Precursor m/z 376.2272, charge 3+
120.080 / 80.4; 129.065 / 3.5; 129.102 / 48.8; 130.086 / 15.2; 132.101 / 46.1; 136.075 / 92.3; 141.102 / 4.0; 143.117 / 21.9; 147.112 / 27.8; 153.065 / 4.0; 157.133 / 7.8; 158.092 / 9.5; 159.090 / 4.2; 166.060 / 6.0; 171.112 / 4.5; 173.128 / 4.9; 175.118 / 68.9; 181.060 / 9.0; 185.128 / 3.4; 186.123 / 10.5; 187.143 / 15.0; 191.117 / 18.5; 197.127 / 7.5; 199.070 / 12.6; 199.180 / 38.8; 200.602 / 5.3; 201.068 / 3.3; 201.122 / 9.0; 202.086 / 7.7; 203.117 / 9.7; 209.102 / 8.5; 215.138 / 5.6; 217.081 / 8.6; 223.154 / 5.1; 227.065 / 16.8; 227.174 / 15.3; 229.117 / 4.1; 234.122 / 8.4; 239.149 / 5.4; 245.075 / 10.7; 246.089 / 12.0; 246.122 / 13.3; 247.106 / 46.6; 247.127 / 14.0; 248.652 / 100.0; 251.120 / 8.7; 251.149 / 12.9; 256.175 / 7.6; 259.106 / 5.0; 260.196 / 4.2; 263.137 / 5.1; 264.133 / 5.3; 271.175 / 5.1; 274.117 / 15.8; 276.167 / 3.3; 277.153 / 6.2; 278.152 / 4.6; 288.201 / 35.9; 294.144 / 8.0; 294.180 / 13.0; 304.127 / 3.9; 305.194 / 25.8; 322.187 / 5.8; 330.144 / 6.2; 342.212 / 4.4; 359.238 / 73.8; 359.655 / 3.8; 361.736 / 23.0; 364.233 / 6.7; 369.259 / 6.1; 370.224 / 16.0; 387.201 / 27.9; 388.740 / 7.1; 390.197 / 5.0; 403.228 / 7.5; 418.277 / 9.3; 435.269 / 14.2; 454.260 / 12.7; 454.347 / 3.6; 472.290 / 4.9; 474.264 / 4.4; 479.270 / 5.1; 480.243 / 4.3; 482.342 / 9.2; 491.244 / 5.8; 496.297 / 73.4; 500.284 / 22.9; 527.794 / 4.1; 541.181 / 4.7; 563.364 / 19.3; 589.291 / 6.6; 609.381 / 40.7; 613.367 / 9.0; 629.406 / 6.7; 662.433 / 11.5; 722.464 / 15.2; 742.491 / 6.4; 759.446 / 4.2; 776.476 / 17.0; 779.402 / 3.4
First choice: QYLLLHALR - 99%
Modified residues: none
Elemental formula: C53H87N15O12
Precursor mass error: -5.4 ppm
Matched intensity: 52%
Bond coverage: 7 of 8
Protein: Cullin-associated NEDD8-dissociated protein 2 (Cand2, Q6ZQ73)
Taxon: Mus musculus
Interpreted peaks: y1 = 175.12, y2 = 288.20, y3 = 359.24, y4 = 496.30, y4^2+ = 248.65, y5 = 609.38, y5^2+ = 305.19, y6 = 722.46, y6^2+ = 361.74, y7^2+ = 418.28, y1-NH3 = 158.09, y2-NH3 = 271.18, y3-NH3 = 342.21, y4-NH3 = 479.27, b2-H2O = 274.12, b3-H2O = 387.20, b4-H2O = 500.28, b5-H2O = 613.37, a2 = 264.13, precursor-H2O^3+ = 370.22, internal-AL-CO = 157.13, internal-AL = 185.13, internal-LL-CO = 199.18, internal-HA = 209.10, internal-LH-CO = 223.15, internal-LL = 227.17, internal-LH = 251.15, internal-YL = 277.15, internal-LHA = 322.19, internal-LLH = 364.23, internal-LLHA = 435.27, imm(Y) = 136.08

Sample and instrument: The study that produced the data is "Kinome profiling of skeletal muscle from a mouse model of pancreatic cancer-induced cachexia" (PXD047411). The sample material stems from Mus musculus. Sample conditions: strain: C57BL/6J; material: quadriceps muscle; extract: multiplexed kinase inhibitor bead enrichment. Digestion: trypsin. Instrument and fragmentation method: Q Exactive HF, HCD.